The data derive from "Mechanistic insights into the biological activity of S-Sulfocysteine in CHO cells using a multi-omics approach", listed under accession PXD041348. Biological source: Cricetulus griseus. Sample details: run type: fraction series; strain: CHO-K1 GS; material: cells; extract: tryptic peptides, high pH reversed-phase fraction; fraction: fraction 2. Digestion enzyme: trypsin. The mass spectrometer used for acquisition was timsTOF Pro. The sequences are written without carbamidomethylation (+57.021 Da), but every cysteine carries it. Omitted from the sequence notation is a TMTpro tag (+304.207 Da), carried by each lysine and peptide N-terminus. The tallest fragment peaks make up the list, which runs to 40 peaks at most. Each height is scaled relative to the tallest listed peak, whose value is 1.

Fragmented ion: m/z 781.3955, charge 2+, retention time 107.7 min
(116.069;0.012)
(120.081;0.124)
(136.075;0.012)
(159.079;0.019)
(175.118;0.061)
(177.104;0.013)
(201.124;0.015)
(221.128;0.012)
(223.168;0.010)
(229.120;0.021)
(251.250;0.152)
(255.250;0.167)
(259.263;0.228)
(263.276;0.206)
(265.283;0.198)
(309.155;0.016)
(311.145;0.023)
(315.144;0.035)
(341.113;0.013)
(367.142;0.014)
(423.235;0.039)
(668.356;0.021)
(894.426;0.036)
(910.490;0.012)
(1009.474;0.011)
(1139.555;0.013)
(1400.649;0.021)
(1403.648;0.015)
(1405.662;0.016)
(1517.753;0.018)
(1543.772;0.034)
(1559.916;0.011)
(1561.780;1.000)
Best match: TFDIENDTFR - very likely
PTMs: only the fixed ones | Formula: C63[13C]7H105N15[15N]2O23 | Theoretical neutral mass: 1560.7745 Da | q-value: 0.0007 | Neutral mass: 1560.776 Da
Fragment assignments:
mz,ion
120.081,imm. F
175.118,y1
423.235,y3
668.356,b3
894.426,y7
910.490,b5
1009.474,y8
1139.555,b7
1561.780,parent